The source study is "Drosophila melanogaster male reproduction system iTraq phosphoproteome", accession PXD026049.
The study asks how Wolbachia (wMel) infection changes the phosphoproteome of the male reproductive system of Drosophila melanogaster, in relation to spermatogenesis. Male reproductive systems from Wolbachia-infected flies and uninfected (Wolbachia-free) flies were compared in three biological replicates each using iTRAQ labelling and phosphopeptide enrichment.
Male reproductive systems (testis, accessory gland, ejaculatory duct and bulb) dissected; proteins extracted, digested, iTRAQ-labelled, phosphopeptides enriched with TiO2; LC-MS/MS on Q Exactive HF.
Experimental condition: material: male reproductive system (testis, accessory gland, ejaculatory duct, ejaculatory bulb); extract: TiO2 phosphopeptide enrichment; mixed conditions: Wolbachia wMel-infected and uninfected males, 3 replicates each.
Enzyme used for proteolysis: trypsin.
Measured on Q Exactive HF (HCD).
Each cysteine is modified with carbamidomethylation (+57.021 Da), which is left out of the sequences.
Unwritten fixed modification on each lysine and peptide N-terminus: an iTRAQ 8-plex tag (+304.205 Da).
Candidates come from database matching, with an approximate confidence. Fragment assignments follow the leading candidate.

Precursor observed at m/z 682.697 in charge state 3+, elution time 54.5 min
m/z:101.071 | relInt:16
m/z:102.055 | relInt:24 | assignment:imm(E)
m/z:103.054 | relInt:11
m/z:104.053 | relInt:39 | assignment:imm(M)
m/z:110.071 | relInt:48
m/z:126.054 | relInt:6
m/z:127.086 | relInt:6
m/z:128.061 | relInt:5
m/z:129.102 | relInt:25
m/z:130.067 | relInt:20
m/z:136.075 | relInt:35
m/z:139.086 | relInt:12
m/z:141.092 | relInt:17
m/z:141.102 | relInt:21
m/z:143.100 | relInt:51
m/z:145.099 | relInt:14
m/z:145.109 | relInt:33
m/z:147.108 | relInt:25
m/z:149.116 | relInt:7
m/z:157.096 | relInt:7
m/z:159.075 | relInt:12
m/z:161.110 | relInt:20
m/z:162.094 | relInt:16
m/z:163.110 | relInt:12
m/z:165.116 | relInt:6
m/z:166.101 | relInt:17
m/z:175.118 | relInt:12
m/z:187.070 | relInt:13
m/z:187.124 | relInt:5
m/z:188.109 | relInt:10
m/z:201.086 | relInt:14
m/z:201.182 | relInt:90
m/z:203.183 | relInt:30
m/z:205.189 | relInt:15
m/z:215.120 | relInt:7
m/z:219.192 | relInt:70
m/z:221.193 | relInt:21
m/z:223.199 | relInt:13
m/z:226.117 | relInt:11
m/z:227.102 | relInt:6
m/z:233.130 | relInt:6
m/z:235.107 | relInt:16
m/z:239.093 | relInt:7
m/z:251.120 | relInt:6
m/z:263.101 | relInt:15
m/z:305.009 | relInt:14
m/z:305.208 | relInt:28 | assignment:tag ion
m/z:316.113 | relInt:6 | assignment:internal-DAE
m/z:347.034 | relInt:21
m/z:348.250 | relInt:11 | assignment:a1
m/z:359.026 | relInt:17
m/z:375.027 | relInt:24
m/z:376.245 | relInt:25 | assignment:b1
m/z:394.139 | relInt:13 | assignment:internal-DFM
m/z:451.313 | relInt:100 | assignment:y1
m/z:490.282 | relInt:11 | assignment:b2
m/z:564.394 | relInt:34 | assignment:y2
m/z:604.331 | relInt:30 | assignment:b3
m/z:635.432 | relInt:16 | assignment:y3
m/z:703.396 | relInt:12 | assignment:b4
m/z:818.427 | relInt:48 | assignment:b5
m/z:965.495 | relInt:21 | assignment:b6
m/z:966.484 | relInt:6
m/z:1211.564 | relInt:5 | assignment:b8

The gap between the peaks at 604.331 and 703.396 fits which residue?
Gap 99.065: valine (V), residue mass 99.068.

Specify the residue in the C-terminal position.
K (lysine).

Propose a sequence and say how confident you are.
{"ANNVDFMDAEALK": "high"}

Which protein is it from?
Large ribosomal subunit protein uL1 (RpL10Ab, Q9VTP4), residues 79 to 91.

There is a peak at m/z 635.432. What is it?
The ion observed at m/z 635.432 is y3. It represents the last 3 residues (ALK), charge 1+.

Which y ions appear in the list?
y1, y2 and y3.

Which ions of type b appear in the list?
b1, b2, b3, b4, b5, b6 and b8.